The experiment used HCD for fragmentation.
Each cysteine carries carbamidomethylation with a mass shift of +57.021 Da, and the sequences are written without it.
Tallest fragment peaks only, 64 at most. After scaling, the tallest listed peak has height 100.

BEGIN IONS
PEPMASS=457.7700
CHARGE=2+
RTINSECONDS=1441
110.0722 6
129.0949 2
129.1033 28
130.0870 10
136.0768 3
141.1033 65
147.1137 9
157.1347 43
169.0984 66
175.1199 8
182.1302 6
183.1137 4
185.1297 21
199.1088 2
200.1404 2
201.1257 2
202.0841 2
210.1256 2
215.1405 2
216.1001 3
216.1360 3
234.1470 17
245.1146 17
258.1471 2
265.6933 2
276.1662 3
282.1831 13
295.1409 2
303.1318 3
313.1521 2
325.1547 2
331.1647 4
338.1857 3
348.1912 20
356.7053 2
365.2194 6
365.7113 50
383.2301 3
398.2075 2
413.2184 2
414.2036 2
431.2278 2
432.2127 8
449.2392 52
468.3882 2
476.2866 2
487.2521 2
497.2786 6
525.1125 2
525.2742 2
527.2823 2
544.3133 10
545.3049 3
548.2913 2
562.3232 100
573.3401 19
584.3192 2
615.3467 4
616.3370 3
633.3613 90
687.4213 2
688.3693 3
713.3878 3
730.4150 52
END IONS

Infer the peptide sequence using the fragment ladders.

From precursor m/z 457.7700 and charge 2+, the neutral mass comes to 913.525 Da.

y series (read from the C-terminus; start 19.018, water plus a proton):
y1 147.1137: +128.0959 = K
y2 234.1470: +87.0333 = S
y3 348.1912: +114.0442 = N
y4 449.2392: +101.0480 = T
y5 562.3232: +113.0840 = L/I
y6 633.3613: +71.0381 = A
y7 730.4150: +97.0537 = P
Beyond the last y ion, up to the whole peptide (MH+): 184.12 = a gap that may be A + L/I (this step gives no order)

b series, reading in from the N-terminus, initial value a proton (1.007):
b2 185.1297: +184.1224 = a gap that may be A + L/I (this step gives no order)
b3 282.1831: +97.0534 = P

These singly charged ions give only part of the sequence: (184.1224 Da)PALTNSK. Each L may be isoleucine.

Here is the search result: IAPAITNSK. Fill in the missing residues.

Gap 184.1224 -> IA (184.121)
The peptide's calculated mass is 913.523 Da.

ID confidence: 99%
Ions assigned: {"129.10": "y(1)-H2O", "130.09": "y(1)-NH3", "141.10": "int AP-CO", "147.11": "y(1)", "157.13": "a(2)", "169.10": "int AP", "185.13": "b(2)", "202.08": "int NS", "215.14": "int IT", "216.10": "int TN", "216.14": "y(2)-H2O", "234.15": "y(2)", "282.18": "b(3)", "303.13": "int TNS", "331.16": "y(3)-NH3", "348.19": "y(3)", "356.71": "y(7)-H2O^2", "365.71": "y(7)^2", "383.23": "int PAIT", "431.23": "y(4)-H2O", "432.21": "y(4)-NH3", "449.24": "y(4)", "497.28": "int PAITN", "544.31": "y(5)-H2O", "562.32": "y(5)", "615.35": "y(6)-H2O", "616.34": "y(6)-NH3", "633.36": "y(6)", "713.39": "y(7)-NH3", "730.42": "y(7)"}